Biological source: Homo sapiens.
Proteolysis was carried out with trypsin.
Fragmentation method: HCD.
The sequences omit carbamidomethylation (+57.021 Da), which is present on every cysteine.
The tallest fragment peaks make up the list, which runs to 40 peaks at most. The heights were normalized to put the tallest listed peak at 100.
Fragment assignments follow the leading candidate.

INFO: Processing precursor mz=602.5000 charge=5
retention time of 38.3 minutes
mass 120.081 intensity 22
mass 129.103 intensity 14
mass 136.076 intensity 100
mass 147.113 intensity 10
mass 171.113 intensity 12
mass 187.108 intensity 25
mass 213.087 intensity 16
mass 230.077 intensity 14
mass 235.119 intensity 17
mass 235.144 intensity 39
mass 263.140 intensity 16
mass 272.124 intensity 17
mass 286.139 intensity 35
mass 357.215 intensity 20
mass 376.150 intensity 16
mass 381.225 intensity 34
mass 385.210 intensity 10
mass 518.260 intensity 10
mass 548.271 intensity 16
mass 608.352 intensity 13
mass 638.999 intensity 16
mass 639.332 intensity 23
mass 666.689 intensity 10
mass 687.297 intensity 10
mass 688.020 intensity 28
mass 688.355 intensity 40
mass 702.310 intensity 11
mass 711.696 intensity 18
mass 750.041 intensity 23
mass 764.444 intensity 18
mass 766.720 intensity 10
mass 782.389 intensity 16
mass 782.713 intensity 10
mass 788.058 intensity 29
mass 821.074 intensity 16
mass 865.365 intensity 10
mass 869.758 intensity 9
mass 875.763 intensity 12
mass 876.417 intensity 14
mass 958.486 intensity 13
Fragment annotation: 120.081 is imm F, 129.103 is y_1-H2O, 136.076 is imm Y, 147.113 is y_1, 171.113 is b_2, 230.077 is int(ND), 235.119 is int(PH), 235.144 is int(VY-CO), 263.140 is int(VY), 272.124 is int(GDV), 286.139 is b_3, 357.215 is a_4, 381.225 is y_3, 385.210 is b_4, 548.271 is b_5, 608.352 is y_5, 638.999 is y_18+++, 639.332 is y_18+++ 13C, 688.020 is y_19+++, 688.355 is y_13-NH3++, 711.696 is y_20+++, 750.041 is y_21+++, 764.444 is y_7, 788.058 is y_22+++, 821.074 is y_23+++, 876.417 is b_8
Possible sequences: {"LGDVYVNDAFGTAHRAHSSM(ox)VGVNLPHK": 0.90}
Molecular formula: C131H202N40O40S; Monoisotopic mass: 3007.4723 Da; Precursor error: -2.9 ppm; Intensity explained: 77%; Bond coverage: 13 of 27; Observed mass: 3007.464 Da; Residues whose order the peaks leave open: L1-G2, G11-V21, G22-V23, N24-L25, P26-H27